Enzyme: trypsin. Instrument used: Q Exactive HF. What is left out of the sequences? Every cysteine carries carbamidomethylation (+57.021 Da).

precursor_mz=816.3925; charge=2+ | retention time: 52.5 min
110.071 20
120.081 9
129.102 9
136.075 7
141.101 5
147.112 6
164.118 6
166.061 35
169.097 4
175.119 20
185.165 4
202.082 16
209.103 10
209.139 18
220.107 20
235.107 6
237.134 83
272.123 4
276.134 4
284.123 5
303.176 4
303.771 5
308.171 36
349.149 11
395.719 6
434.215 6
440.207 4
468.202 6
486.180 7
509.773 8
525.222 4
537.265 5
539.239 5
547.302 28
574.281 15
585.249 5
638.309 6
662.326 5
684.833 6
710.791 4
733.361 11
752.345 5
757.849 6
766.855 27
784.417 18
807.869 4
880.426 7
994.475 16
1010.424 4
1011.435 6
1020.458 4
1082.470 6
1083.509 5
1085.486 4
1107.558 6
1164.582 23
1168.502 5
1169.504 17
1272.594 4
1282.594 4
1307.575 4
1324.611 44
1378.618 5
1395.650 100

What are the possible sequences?
VHACGLNFADLMQR
Certainty: 99%
Lower-ranked matches: -

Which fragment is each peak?
110.07 (immonium H), 120.08 (immonium F), 175.12 (y_1), 209.10 (internal HA), 209.14 (a_2), 237.13 (b_2), 303.18 (y_2), 308.17 (b_3), 434.22 (y_3), 440.21 (a_4), 468.20 (b_4), 525.22 (b_5), 547.30 (y_4), 574.28 (y_10-NH3^2), 638.31 (b_6), 662.33 (y_5), 733.36 (y_6), 752.35 (b_7), 757.85 (y_13-H2O^2), 766.86 (y_13^2), 807.87 (parent-NH3^2), 880.43 (y_7), 994.48 (y_8), 1085.49 (b_10), 1107.56 (y_9), 1164.58 (y_10), 1307.58 (y_11-NH3), 1324.61 (y_11), 1378.62 (y_12-NH3), 1395.65 (y_12)

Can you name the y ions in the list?
y1, y2, y3, y4, y5, y6, y7, y8, y9, y10, y11, y12 and y13.

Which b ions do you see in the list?
b2, b3, b4, b5, b6, b7 and b10.